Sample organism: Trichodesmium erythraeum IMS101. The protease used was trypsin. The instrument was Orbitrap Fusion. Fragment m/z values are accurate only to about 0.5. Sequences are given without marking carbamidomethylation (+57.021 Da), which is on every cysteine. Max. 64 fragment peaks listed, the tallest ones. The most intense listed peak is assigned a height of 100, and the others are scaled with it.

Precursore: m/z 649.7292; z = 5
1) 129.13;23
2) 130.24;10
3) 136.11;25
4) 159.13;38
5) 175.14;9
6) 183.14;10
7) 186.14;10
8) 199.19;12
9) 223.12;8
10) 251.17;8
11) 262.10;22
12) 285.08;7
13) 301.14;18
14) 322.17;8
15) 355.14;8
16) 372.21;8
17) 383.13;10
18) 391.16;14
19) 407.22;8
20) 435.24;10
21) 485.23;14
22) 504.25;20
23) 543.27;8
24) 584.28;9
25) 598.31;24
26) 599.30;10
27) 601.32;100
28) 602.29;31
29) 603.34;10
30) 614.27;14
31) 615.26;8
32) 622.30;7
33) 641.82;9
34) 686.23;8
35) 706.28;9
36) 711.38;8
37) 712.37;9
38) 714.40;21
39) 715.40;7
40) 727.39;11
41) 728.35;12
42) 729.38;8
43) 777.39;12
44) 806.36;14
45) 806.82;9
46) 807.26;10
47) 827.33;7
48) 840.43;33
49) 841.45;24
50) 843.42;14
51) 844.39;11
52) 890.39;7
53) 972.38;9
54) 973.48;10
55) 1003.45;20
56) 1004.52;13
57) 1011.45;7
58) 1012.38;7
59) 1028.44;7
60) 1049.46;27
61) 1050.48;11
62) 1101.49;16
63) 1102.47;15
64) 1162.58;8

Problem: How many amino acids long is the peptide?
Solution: Residue count: 28.

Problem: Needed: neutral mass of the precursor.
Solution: The neutral mass is 3243.610 Da, from (m/z − 1.00728) × 5.

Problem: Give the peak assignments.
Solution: 175.14 y1, 262.10 y2, 391.16 y3, 504.25 y4, 601.32 y5, 301.14 y5++, 714.40 y6, 843.42 y7, 972.38 y8, 1101.49 y9, 806.36 y14++, 1028.44 y19++, 686.23 y19+++, 435.24 b4, 598.31 b5, 711.38 b6, 840.43 b7, 1003.45 b8, 584.28 y5-NH3, 199.19 a2, 407.22 a4, 136.11 imm Y, 159.13 imm W, 599.30 b5 M+1, 602.29 y5 M+1, 715.40 y6 M+1, 1004.52 b8 M+1

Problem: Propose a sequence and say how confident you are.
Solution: IIAHYLEYWDGSGKPDGLKEEEIPIESR
Conf.: almost certain, 99%

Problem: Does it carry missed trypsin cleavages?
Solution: 1 left uncut: after K19.

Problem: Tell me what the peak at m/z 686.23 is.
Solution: m/z: 686.23 | Ion: y19+++ | Description: the last 19 residues (DGSGKPDGLKEEEIPIESR), charge 3+